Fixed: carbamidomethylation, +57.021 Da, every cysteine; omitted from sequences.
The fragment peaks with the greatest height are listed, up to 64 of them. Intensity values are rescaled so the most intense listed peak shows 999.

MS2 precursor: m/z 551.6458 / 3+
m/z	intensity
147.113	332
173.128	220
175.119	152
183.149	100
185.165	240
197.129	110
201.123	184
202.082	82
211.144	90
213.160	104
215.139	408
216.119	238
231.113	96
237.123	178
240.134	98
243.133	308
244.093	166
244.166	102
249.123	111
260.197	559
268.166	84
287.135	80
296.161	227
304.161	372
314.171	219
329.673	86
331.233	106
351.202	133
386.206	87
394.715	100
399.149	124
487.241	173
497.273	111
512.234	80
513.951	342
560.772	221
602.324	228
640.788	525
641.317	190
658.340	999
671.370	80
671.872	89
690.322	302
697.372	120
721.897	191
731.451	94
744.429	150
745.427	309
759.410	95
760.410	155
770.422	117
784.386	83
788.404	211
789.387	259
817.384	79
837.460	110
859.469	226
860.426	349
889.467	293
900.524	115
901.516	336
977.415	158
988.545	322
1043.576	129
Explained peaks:
147.11  y1
183.15  a2
211.14  b2
260.20  y2
351.20  b4-H2O
497.27  b5
513.95  y15^3+
671.37  y13^2+
671.87  y13^2+ 13C
697.37  b14^2+
721.90  y14^2+
770.42  y15^2+
1043.58  y10
First choice: LPTGQISGPEIKGDLK - 0.90
Modified residues: none; Formula: C73H125N19O24; Theoretical neutral mass: 1651.9145 Da; Cleavages seen: 7 of 15; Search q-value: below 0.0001; Protein match: AHNAK nucleoprotein (AHNAK, A0A3Q1NE82); Species: Bos taurus; Neutral mass: 1651.916 Da

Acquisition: Origin (species): Bos taurus. Sample details: material: testes parenchyma. The sample was digested using trypsin. The spectra come from Q Exactive, and fragmentation was by HCD.